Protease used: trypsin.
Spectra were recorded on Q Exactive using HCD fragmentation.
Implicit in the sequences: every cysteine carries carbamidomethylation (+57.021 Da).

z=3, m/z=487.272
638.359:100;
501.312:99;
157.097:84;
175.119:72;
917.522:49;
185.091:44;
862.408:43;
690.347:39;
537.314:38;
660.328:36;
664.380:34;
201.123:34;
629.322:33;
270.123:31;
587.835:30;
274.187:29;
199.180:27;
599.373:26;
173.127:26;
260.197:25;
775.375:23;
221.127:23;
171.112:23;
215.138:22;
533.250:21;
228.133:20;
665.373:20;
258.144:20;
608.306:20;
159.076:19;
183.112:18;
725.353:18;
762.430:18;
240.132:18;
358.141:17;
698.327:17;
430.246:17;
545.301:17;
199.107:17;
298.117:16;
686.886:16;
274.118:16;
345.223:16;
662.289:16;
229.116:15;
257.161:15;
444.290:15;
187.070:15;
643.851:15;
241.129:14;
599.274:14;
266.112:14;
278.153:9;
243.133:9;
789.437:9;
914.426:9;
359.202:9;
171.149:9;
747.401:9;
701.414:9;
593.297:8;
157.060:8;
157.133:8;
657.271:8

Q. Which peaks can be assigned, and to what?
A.
mz,ion
175.119,y1
274.187,y2
444.290,y4
501.312,y5
664.380,y6
917.522,y9
537.314,y10 2+
587.835,y11 2+
638.359,y12 2+
686.886,y13 2+
185.091,b2
257.161,y2-NH3
157.097,a2
258.144,a3
171.112,internal-GI
199.107,internal-PT
228.133,internal-GGI
359.202,internal-TTR

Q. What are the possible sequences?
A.
* SPTTRPGVYGGIVR	99%

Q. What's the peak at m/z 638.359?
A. m/z: 638.359 | Ion: y12 2+ | Description: the last 12 residues (TTRPGVYGGIVR), charge 2+

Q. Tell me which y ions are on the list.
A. y1, y2, y4, y5, y6, y9, y10, y11, y12 and y13.

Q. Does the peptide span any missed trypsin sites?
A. It has none.

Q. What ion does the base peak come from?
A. The signal at m/z 638.359 corresponds to y12 2+, namely the last 12 residues (TTRPGVYGGIVR), charge 2+.